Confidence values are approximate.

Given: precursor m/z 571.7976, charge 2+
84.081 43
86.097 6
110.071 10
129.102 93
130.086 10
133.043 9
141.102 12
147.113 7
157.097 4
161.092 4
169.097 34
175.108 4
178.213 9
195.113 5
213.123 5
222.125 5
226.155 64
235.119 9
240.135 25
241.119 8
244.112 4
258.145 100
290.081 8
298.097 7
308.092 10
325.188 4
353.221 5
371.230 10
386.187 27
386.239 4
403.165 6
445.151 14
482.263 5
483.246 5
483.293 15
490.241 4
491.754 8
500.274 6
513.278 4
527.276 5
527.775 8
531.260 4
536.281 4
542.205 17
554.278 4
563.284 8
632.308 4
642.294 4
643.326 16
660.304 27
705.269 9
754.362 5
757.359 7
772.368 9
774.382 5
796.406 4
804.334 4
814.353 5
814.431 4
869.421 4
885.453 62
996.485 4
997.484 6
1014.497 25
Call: unidentified

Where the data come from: Species of origin: Borreliella burgdorferi. Sample details: run type: fraction series; strain: B31-5A4; extract: total proteome, high pH reversed-phase fractionation; fraction: fraction 11.